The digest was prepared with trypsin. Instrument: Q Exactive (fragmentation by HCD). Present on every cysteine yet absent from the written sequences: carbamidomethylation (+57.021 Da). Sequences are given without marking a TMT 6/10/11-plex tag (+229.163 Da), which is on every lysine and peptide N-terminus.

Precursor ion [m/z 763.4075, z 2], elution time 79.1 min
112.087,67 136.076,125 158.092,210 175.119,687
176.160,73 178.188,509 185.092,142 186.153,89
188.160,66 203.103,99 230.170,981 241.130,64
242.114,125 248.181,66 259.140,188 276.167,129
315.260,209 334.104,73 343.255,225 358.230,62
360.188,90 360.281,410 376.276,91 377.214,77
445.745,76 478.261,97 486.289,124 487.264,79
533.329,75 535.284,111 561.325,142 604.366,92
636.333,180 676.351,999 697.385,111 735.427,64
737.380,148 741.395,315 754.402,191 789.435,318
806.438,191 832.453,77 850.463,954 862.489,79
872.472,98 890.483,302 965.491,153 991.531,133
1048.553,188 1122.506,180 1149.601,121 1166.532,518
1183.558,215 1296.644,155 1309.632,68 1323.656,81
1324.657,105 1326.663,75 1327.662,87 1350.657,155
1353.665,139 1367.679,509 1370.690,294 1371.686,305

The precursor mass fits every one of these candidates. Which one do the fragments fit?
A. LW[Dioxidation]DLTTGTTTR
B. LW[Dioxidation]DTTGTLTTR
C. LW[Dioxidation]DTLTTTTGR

Best fit: A

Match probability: 0.90
Interpreted peaks: 112.087 [Imm-R-NH3], 158.092 [y1-NH3], 175.119 [y1], 185.092 [internal TT-H2O], 203.103 [internal TT], 230.170 [tag ion], 259.140 [y2-NH3], 276.167 [y2], 315.260 [a1], 334.104 [internal W[Dioxidation]D], 343.255 [b1], 360.188 [y3-NH3], 377.214 [y3], 478.261 [y4], 533.329 [a2], 535.284 [y5], 561.325 [b2], 636.333 [y6], 676.351 [b3], 737.380 [y7], 754.402 [prec-H2O²⁺], 789.435 [b4], 832.453 [y8-H2O], 850.463 [y8], 862.489 [a5], 872.472 [b5-H2O], 890.483 [b5], 965.491 [y9], 991.531 [b6], 1048.553 [b7], 1149.601 [b8], 1166.532 [y10-NH3], 1183.558 [y10]